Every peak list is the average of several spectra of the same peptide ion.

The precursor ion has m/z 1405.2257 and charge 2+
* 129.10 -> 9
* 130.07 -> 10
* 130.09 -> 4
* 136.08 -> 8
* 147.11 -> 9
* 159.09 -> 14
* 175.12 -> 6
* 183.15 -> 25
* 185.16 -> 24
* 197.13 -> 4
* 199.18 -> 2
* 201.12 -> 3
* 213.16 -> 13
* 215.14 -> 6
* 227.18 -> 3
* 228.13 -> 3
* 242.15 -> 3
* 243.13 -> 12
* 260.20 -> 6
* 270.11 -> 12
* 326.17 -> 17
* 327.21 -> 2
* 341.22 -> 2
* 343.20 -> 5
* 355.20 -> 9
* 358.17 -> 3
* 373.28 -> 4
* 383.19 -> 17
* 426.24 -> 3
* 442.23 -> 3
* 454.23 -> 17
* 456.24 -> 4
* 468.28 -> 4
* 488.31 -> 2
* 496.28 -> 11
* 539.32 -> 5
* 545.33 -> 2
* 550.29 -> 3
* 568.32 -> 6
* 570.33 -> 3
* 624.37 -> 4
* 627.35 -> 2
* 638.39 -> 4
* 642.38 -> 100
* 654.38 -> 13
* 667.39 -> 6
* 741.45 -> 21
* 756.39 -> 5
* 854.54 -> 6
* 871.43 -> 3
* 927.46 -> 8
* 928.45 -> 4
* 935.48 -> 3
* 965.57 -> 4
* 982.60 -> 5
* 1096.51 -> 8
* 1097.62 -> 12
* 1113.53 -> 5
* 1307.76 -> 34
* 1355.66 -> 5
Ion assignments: 129.10 (y(1)-H2O) | 130.09 (y(1)-NH3) | 147.11 (y(1)) | 159.09 (immonium W) | 185.16 (a(2)) | 197.13 (int. VP) | 199.18 (int. II-CO) | 213.16 (b(2)) | 215.14 (int. EI-CO) | 227.18 (int. II) | 228.13 (int. IN) | 242.15 (int. QL) | 243.13 (int. EI) | 260.20 (y(2)) | 270.11 (int. PGD) | 326.17 (int. PID) | 327.21 (b(3)) | 341.22 (int. QLV) | 358.17 (int. NDK) | 373.28 (y(3)) | 383.19 (int. PGDI) | 442.23 (b(4)) | 454.23 (int. PIDQ) | 456.24 (int. DQLV) | 488.31 (y(4)) | 496.28 (int. PGDII) | 545.33 (y(5)) | 570.33 (b(5)) | 624.37 (y(6)-H2O) | 627.35 (b(6)) | 642.38 (y(6)) | 654.38 (y(12)(2+)) | 741.45 (y(7)) | 756.39 (b(7)) | 854.54 (y(8)) | 927.46 (b(9)) | 928.45 (b(9) iso1) | 965.57 (y(9)-NH3) | 982.60 (y(9)) | 1096.51 (b(10)-NH3) | 1097.62 (y(10)) | 1113.53 (b(10)) | 1307.76 (y(12))
Candidate: VINDKGENGWM(ox)EIPIDQLVPGDIIK
Estimated probability: 0.99
Modifications: oxidation on M11
Calculated mass: 2808.4368 Da
Share of listed intensity explained: 81%
Bond coverage: 19 of 24

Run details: Taxonomy: Escherichia coli. Note that fragmentation was by HCD.